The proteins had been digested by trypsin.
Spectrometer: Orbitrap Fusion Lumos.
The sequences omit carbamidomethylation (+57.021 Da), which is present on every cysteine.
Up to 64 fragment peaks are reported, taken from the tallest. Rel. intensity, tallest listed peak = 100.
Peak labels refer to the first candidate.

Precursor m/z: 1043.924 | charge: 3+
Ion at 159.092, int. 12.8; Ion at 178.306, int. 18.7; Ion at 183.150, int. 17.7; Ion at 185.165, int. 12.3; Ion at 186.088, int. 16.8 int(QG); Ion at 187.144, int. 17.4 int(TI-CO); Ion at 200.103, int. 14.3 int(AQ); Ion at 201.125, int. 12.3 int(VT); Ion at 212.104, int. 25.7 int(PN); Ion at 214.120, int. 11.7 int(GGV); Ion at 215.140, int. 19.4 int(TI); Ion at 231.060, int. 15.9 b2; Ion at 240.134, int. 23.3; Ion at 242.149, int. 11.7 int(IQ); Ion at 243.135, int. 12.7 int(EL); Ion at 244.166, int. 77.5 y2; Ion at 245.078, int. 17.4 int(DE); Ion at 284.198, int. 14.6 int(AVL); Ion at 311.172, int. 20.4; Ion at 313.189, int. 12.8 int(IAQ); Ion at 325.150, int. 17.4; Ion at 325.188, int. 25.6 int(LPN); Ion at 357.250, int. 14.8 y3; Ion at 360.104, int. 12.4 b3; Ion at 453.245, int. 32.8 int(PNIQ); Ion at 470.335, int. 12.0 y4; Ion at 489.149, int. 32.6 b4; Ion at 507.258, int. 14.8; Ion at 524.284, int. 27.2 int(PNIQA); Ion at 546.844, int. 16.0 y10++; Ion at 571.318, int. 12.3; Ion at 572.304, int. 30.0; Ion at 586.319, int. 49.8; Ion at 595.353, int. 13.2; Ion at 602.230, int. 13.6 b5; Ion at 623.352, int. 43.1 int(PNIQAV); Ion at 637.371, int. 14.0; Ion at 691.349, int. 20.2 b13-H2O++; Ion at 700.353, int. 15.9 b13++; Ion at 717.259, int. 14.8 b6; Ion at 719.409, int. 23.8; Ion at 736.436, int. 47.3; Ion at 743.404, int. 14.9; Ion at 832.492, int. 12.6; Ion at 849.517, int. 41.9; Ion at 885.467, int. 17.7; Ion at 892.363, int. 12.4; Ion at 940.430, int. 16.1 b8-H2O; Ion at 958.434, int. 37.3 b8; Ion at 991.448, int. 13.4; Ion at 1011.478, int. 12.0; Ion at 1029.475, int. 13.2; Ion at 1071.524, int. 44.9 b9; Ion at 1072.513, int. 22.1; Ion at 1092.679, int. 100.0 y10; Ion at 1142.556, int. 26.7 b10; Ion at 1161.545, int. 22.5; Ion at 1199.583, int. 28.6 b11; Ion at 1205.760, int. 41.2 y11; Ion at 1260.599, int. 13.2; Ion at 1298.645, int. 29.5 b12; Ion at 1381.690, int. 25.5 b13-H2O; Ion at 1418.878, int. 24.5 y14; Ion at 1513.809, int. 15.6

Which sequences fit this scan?
N[Deamidated]DEELN[Deamidated]KLLAGVTIAQGGVLPNIQAVLLPK, confident, 98%